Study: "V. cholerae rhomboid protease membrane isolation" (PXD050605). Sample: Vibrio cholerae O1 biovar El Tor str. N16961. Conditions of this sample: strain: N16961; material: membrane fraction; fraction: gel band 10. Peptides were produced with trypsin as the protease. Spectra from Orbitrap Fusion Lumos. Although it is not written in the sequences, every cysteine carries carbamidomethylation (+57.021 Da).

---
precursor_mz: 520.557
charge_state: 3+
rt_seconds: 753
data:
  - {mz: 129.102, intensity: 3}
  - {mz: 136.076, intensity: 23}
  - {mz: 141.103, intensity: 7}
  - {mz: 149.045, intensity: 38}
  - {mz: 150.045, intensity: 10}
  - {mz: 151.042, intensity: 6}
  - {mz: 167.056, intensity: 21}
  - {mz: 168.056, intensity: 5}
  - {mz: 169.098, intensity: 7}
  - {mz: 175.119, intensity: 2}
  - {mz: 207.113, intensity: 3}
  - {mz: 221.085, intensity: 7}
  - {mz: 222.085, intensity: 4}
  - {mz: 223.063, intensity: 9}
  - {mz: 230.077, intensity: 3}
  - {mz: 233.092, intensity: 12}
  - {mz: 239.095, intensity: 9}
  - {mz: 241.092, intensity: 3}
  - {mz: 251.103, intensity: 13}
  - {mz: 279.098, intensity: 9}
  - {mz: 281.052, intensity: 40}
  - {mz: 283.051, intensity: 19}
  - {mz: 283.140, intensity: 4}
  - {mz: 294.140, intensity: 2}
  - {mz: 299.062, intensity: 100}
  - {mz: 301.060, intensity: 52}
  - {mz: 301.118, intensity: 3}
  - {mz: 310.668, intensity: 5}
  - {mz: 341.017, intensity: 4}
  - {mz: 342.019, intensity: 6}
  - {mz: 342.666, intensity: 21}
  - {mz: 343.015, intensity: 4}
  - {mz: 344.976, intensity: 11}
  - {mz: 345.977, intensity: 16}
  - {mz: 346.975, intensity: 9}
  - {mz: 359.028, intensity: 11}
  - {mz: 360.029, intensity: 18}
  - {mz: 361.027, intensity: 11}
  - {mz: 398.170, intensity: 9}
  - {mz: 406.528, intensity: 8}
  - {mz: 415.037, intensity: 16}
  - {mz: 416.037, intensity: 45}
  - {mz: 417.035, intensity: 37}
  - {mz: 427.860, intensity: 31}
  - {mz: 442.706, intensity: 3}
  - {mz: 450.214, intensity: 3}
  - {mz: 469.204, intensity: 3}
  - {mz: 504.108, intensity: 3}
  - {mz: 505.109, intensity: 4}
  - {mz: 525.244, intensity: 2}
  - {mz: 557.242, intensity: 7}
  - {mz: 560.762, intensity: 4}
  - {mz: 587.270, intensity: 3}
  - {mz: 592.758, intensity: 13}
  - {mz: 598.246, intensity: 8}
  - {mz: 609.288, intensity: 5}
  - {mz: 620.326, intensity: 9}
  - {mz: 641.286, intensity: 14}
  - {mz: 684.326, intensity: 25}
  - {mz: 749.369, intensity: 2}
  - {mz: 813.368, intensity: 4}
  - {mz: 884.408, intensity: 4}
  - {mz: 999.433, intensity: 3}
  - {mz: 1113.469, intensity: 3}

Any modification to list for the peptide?
Yes. Modification(s): oxidation on M11.

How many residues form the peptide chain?
Number of residues: 13.

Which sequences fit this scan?
YDPANDAEPHM[Oxidation]QR (99%)

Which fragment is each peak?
{"imm(Y)": 136.076, "y1": 175.119, "a2": 251.103, "b2": 279.098, "y4 2+": 294.140, "y5-CH4SO 2+": 310.668, "y5 2+": 342.666, "y11 3+": 427.860, "y7 2+": 442.706, "y3": 450.214, "y9-CH4SO 2+": 525.244, "y9 2+": 557.242, "y10-CH4SO 2+": 560.762, "y4": 587.270, "y10 2+": 592.758, "y11-CH4SO 2+": 609.288, "y5-CH4SO": 620.326, "y11 2+": 641.286, "y5": 684.326, "y6-CH4SO": 749.369, "y6": 813.368, "y7": 884.408, "y8": 999.433, "y9": 1113.469}